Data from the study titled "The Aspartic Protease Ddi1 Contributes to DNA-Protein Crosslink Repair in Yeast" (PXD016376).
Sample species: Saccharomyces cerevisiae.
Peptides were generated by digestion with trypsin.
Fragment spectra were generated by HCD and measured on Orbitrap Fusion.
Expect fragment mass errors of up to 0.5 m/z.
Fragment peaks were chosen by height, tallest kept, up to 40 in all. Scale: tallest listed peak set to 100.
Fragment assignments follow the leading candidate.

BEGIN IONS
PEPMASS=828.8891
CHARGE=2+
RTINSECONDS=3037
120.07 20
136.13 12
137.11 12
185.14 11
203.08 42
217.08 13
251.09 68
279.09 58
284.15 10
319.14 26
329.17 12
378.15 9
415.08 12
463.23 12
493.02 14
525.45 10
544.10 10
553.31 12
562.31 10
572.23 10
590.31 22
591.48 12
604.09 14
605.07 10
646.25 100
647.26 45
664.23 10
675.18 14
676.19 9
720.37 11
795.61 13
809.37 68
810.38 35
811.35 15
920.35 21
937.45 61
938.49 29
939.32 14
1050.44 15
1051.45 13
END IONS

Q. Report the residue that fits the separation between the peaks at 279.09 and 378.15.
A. Observed difference: 99.06. Matching residue: valine (V). Residue mass: 99.07.

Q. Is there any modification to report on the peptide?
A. No modifications to list.

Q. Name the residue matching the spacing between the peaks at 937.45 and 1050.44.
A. The difference is 112.99, which corresponds to leucine or isoleucine (L/I), residue mass 113.08.

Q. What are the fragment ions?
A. 646.25: y6, 251.09: a2, 809.37: y7, 937.45: y8, 279.09: b2, 647.26: y6 isotope, 810.38: y7 isotope, 938.49: y8 isotope, 319.14: y3, 590.31: b5-NH3, 920.35: y8-NH3, 1050.44: y9, 136.13: imm Y, 720.37: b6, 378.15: b3

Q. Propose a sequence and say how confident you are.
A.
1) FMVDNLQYPTESGR [0.99]

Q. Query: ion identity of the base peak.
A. Ion: y6. m/z: 646.25. Corresponds to the last 6 residues (PTESGR), charge 1+.